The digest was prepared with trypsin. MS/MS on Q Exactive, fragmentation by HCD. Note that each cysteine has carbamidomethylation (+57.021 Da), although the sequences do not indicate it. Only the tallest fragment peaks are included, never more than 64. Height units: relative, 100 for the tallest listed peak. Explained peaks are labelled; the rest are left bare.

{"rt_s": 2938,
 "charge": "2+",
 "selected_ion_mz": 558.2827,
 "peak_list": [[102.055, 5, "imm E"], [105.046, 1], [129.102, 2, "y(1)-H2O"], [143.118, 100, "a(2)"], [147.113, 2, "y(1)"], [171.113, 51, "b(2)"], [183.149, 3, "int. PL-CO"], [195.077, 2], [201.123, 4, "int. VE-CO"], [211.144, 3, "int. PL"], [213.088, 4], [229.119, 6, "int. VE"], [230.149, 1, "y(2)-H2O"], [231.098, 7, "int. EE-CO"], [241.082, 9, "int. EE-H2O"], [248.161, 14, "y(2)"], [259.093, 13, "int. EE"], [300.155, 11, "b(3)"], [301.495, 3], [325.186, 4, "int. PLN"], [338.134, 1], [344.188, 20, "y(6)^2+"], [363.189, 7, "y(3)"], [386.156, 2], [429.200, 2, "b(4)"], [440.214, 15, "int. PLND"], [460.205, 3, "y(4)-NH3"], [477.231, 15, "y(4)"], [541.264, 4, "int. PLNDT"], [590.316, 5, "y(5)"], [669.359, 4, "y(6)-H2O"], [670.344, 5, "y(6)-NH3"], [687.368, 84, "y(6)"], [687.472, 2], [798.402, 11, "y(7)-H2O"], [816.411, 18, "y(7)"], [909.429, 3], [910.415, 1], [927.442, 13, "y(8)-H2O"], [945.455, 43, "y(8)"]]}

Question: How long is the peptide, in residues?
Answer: It has 10 residues.

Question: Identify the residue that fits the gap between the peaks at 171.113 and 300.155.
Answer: The interval measures 129.042 and matches glutamate (E), residue mass 129.043.

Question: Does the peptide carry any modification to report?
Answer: No, there is none to report.

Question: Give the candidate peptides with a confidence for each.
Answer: {"AVEEPLNDTK": 0.99}